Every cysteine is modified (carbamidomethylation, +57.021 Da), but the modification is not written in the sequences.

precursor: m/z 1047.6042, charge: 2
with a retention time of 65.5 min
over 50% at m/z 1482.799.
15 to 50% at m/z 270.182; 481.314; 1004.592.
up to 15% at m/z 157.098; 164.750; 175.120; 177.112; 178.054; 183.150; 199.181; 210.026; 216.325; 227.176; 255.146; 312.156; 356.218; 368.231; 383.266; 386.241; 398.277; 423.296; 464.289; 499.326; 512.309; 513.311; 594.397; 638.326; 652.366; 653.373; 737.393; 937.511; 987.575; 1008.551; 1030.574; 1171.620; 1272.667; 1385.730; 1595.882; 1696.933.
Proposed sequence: [Carbamyl]-IIKTIPLTYATVVAFGSTR
Match probability: 0.65
Also possible: IIK[Carbamyl]TIPLTYATVVAFGSTR [0.25]
Source protein: Citramalate synthase (NITINOP_1137, A0A0S4KS17); Protein positions: 67-85; Taxon: Candidatus Nitrospira
Labelled peaks for the leading candidate: b1+ at 157.098 | y1+ at 175.120 | b2+ at 270.182 | b3+ at 398.277 | b4-H2O+ at 481.314 | b4+ at 499.326 | b5-H2O+ at 594.397 | y6+ at 638.326 | y7+ at 737.393 | y9+ at 937.511 | y10+ at 1008.551 | y11+ at 1171.620 | y12+ at 1272.667 | y14+ at 1482.799 | y15+ at 1595.882 | y16+ at 1696.933

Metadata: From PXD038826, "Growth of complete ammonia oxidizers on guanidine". Source species: Candidatus Nitrospira inopinata. The protease used was trypsin. Fragment spectra were generated by HCD and measured on Q Exactive HF.